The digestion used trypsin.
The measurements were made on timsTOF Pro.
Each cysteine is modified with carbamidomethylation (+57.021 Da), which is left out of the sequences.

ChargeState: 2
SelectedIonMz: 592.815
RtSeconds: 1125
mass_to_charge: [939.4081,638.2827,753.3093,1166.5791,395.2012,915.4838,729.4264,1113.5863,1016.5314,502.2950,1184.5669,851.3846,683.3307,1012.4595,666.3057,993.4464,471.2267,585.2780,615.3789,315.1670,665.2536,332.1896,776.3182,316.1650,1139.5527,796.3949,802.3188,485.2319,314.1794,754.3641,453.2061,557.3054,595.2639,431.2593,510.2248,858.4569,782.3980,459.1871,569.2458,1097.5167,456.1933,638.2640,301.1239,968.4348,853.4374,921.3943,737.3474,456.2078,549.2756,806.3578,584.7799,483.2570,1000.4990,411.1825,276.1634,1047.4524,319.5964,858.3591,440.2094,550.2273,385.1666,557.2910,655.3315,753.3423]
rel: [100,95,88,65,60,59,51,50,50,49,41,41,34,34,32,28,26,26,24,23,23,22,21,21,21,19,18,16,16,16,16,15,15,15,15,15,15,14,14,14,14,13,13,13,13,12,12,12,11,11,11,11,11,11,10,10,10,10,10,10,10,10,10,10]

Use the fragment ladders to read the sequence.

The precursor ion (m/z 592.815, charge 2+) has a neutral mass of 1183.615 Da.

y series read C-terminus first; origin at water plus a proton (19.018):
y? 332.1896: +313.1718 = residues left unassigned
y? 431.2593: +99.0697 = V
y? 502.2950: +71.0357 = A
y? 615.3789: +113.0839 = L/I
y? 729.4264: +114.0475 = N
y? 858.4569: +129.0305 = E
y? 915.4838: +57.0269 = G
y? 1016.5314: +101.0476 = T
y? 1113.5863: +97.0549 = P
Final y -> MH+: 71.04 = A

The b-ion series, read from the N-terminus, with a start of 1.007 (one proton):
b? 456.2078: +455.2005 = residues left unassigned
b? 683.3307: +227.1229 = a gap that could be A + R, or L/I + N, or Q + V
b? 754.3641: +71.0334 = A
b? 853.4374: +99.0733 = V
Subtracting water and the last b ion from MH+: 313.17 = residues left unassigned

The steps fix APTGENLAV<313.1718>, where a mass stands for residues that they leave open. L stands for leucine or isoleucine, which have the same mass.

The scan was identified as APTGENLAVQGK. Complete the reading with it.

The gap of 313.1718 is QGK, calculated 313.175.
Calculated mass 1183.620 Da; observed 1183.615 Da.

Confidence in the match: 0.99
Peak labels:
mz,ion
332.19,y3
431.26,y4
502.30,y5
615.38,y6
729.43,y7
858.46,y8
915.48,y9
1016.53,y10
1113.59,y11
557.29,y11++
456.21,b5
683.33,b7
754.36,b8
853.44,b9
314.18,y3-H2O
315.17,y3-NH3
666.31,b7-NH3
737.35,b8-NH3
385.17,PTGE internal